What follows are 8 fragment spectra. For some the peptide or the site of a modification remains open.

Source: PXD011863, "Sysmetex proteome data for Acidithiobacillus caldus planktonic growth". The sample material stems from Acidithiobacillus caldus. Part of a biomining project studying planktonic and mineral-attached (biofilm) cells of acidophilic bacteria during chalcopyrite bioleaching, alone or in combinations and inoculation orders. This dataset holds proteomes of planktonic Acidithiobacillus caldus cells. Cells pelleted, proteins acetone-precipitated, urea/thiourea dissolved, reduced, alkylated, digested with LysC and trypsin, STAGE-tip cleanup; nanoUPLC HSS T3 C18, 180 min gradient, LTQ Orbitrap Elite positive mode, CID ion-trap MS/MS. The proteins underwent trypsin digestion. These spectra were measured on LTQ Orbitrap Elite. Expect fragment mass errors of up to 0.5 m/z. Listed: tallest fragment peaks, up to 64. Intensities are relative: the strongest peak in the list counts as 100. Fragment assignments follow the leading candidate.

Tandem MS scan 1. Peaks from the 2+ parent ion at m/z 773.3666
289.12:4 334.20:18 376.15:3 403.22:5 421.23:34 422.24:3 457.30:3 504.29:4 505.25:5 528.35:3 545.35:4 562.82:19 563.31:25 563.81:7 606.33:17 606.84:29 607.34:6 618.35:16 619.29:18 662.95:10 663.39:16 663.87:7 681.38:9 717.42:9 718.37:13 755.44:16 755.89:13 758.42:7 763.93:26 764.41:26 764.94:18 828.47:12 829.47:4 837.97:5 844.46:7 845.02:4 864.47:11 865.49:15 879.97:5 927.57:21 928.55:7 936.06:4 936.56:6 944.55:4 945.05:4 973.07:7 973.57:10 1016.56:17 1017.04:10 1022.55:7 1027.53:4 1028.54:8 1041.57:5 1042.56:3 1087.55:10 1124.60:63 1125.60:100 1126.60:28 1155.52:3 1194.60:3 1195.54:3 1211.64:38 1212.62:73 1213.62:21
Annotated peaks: 334.20 [b3], 403.22 [b4-H2O], 421.23 [b4], 422.24 [b4 M+1], 505.25 [y4], 563.31 [y9²⁺], 606.84 [y10²⁺], 619.29 [y5], 663.39 [b6-H2O or y11²⁺], 681.38 [b6], 718.37 [y6], 764.41 [precursor-H2O²⁺], 828.47 [b7], 829.47 [b7 M+1], 865.49 [y7], 927.57 [b8], 928.55 [b8 M+1], 1028.54 [y8], 1041.57 [b9], 1042.56 [b9 M+1], 1125.60 [y9], 1126.60 [y9 M+1], 1155.52 [b10], 1194.60 [y10-H2O], 1212.62 [y10], 1213.62 [y10 M+1]
Putative peptide: GYISPYFVNNQ(+0.98)DK
P(correct): 0.70
Alternatives: GYISPYFVN(+0.98)NQDK 0.15; GYISPYFVNN(+0.98)QDK 0.15

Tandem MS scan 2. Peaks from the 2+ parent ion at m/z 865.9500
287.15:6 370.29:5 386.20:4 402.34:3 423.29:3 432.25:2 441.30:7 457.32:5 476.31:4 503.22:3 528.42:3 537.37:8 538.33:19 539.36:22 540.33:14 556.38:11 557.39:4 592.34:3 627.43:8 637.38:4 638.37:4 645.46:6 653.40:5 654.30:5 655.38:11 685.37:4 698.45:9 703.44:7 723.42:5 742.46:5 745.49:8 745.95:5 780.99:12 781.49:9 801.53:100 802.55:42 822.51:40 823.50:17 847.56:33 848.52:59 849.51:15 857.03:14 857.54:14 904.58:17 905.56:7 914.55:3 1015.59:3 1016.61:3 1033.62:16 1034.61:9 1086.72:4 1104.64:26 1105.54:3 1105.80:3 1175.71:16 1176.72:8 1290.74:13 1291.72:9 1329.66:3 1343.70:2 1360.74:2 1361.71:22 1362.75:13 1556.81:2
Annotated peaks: 370.29 [b4], 402.34 [y4], 423.29 [b5-H2O], 441.30 [b5], 528.42 [a6], 538.33 [b6-H2O], 539.36 [b6-NH3], 556.38 [b6], 557.39 [b6 M+1], 627.43 [b7], 645.46 [y6], 698.45 [b8], 745.49 [y15²⁺], 780.99 [y16²⁺], 857.03 [precursor-H2O²⁺], 904.58 [y9], 905.56 [y9 M+1], 914.55 [b10], 1016.61 [y10-NH3], 1033.62 [y10], 1034.61 [y10 M+1], 1104.64 [y11], 1105.54 [y11 M+1], 1175.71 [y12], 1176.72 [y12 M+1], 1290.74 [y13], 1291.72 [y13 M+1], 1329.66 [b14], 1343.70 [y14-H2O], 1361.71 [y14], 1362.75 [y14 M+1], 1556.81 [a17]
Putative peptide: VAAKADAAQ(+0.98)STANEALAK
P(correct): 0.95

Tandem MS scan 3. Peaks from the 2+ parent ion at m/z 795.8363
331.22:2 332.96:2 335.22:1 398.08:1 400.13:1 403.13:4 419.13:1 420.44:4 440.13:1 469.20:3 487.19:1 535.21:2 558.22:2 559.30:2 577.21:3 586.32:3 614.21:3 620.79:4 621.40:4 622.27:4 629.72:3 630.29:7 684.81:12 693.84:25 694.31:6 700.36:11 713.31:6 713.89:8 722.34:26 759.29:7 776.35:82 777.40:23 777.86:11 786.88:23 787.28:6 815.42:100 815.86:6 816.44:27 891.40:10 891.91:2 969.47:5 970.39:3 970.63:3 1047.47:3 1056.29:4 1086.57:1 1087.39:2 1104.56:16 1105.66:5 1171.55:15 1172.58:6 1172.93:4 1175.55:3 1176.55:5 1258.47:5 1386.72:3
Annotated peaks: 403.13 [y4-NH3], 469.20 [b6-H2O], 535.21 [y5], 586.32 [b13²⁺], 622.27 [y6], 684.81 [b15-H2O²⁺], 693.84 [b15²⁺], 700.36 [b8], 722.34 [b16²⁺], 759.29 [y8-NH3], 776.35 [y8], 777.40 [y8 M+1], 786.88 [precursor-H2O²⁺], 815.42 [b9], 891.40 [y9], 969.47 [b11], 970.39 [b11 M+1], 1047.47 [y10], 1104.56 [y11], 1105.66 [y11 M+1], 1171.55 [b13], 1172.58 [b13 M+1], 1175.55 [y12], 1258.47 [b14], 1386.72 [b15]
Putative peptide: AASGEAGRDPGSDSQGQ(+0.98)
P(correct): 0.90
Alternatives: AASGEAGRDPGSDSQ(+0.98)GQ 0.05

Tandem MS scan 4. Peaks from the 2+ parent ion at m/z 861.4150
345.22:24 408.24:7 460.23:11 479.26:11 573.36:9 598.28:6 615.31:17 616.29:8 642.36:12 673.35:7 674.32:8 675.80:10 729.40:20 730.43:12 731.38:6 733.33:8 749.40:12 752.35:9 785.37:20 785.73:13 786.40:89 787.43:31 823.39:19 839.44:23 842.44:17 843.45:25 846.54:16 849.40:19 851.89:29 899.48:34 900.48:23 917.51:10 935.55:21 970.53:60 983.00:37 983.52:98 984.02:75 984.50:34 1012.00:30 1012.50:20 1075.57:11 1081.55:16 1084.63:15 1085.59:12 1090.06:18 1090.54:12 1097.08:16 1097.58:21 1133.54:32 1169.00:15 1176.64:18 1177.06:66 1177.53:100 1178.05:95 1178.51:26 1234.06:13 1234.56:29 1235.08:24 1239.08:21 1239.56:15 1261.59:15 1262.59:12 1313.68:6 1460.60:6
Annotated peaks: 408.24 [y3], 460.23 [b4], 479.26 [y4], 642.36 [y5], 729.40 [y6], 730.43 [y6 M+1], 733.33 [b6-H2O], 786.40 [y7], 787.43 [y7 M+1], 851.89 [precursor-H2O²⁺], 899.48 [y8], 900.48 [y8 M+1], 917.51 [b8-H2O], 935.55 [b8], 970.53 [y9], 1133.54 [y10], 1261.59 [y11], 1262.59 [y11 M+1], 1313.68 [b12], 1460.60 [b13]
Putative peptide: MSLQQYALGSYAFNK with an M+1 precursor
P(correct): 0.85

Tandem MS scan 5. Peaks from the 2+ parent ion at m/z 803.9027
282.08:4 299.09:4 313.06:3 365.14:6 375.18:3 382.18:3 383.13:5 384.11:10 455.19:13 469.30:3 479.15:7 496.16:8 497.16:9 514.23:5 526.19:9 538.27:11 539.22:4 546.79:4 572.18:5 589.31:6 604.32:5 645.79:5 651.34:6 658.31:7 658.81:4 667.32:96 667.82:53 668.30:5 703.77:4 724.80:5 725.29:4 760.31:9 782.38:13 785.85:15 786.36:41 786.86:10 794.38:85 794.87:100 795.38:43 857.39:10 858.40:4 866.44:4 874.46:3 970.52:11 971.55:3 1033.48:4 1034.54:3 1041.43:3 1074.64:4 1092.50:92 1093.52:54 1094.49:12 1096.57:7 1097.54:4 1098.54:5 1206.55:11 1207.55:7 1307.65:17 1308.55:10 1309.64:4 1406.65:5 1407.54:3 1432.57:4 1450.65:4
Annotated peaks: 282.08 [b3-NH3], 299.09 [b3], 375.18 [y3], 382.18 [b4-H2O], 383.13 [b4-NH3], 496.16 [b5-H2O], 497.16 [b5-NH3], 514.23 [b5], 538.27 [y4], 539.22 [y4 M+1], 546.79 [y9²⁺], 651.34 [y5], 794.87 [precursor-H2O²⁺], 866.44 [y7], 1074.64 [y9-H2O], 1092.50 [y9], 1093.52 [y9 M+1], 1206.55 [y10], 1207.55 [y10 M+1], 1307.65 [y11], 1308.55 [y11 M+1], 1406.65 [y12], 1407.54 [y12 M+1]
Putative peptide: QAVTNPENTIYEVK with an M+1 precursor
P(correct): 0.55
Alternatives: QAVTN(+0.98)PENTIYEVK 0.20; Q(+0.98)AVTNPENTIYEVK 0.05

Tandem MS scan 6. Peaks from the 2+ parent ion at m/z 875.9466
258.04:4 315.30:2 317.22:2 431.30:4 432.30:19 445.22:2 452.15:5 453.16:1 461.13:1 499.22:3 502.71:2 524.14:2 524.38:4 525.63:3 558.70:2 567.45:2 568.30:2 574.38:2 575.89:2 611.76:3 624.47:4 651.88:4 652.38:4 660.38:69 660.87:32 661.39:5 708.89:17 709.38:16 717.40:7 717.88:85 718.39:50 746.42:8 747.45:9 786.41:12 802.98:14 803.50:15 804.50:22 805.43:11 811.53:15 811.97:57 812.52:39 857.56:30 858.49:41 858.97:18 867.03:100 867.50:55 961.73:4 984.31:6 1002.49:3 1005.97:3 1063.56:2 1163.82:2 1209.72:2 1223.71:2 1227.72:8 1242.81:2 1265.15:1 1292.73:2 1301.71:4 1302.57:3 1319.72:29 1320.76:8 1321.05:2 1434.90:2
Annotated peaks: 258.04 [b2], 317.22 [y3], 431.30 [y8²⁺], 432.30 [y4], 524.38 [b4], 567.45 [b9²⁺], 660.38 [b11²⁺], 708.89 [b12-H2O²⁺], 717.40 [b6-NH3], 717.88 [b12²⁺], 746.42 [b13²⁺], 747.45 [y7], 802.98 [b14²⁺], 867.03 [precursor-H2O²⁺], 1209.72 [y11-H2O], 1227.72 [y11], 1301.71 [b11-H2O], 1319.72 [b11], 1320.76 [b11 M+1]
Putative peptide: RTHEPIRNEADN(+0.98)GLK
P(correct): 0.99

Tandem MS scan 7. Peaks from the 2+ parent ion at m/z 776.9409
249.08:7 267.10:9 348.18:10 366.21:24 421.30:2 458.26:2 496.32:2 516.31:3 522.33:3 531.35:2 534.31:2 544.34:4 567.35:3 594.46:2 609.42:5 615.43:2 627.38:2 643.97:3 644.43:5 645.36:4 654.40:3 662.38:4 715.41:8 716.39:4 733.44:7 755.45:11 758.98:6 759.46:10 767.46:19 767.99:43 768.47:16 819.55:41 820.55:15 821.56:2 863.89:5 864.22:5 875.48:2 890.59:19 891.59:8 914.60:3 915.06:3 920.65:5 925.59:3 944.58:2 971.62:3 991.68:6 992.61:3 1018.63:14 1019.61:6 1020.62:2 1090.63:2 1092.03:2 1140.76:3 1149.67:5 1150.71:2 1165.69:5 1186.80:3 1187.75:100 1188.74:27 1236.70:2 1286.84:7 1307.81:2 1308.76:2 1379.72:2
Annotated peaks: 249.08 [b2-H2O], 267.10 [b2], 348.18 [b3-H2O], 366.21 [b3], 496.32 [y9²⁺], 531.35 [y5], 534.31 [a5], 544.34 [b5-H2O], 615.43 [b6-H2O], 627.38 [y6-NH3], 643.97 [y12²⁺], 644.43 [y6], 767.99 [precursor-H2O²⁺], 920.65 [y8], 991.68 [y9], 992.61 [y9 M+1], 1090.63 [y10], 1187.75 [y11], 1188.74 [y11 M+1], 1236.70 [b11], 1286.84 [y12]
Putative peptide: EHVPVAIYLVN(+0.98)GIK
P(correct): 0.95

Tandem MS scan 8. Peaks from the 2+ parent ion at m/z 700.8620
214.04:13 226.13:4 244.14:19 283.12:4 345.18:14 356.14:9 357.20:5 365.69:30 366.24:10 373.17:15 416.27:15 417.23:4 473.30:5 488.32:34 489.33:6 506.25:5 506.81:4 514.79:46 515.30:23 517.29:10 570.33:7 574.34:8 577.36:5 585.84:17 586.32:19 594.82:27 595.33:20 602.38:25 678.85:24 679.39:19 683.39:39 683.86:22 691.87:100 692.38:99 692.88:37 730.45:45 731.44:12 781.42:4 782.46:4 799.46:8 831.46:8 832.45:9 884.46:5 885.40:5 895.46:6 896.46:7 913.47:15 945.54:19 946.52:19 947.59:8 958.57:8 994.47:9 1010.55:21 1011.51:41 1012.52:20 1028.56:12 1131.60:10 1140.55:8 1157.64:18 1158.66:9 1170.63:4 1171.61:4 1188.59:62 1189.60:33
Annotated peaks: 226.13 [y2-H2O], 244.14 [y2], 365.69 [y6²⁺], 416.27 [y7²⁺], 473.30 [y8²⁺], 488.32 [y4], 489.33 [y4 M+1], 570.33 [b6], 585.84 [y11-H2O²⁺], 594.82 [y11²⁺], 602.38 [y5], 691.87 [precursor-H2O²⁺], 730.45 [y6], 731.44 [y6 M+1], 781.42 [b8-H2O], 799.46 [b8], 831.46 [y7], 885.40 [a9], 895.46 [b9-H2O], 896.46 [b9-NH3], 913.47 [b9], 945.54 [y8], 1010.55 [b10], 1131.60 [y10], 1140.55 [b11-NH3], 1157.64 [b11], 1158.66 [b11 M+1], 1170.63 [y11-H2O], 1188.59 [y11], 1189.60 [y11 M+1]
Putative peptide: IVGGQ(+0.98)NTQNPFPK
P(correct): 0.65
Alternatives: IVGGQN(+0.98)TQNPFPK 0.30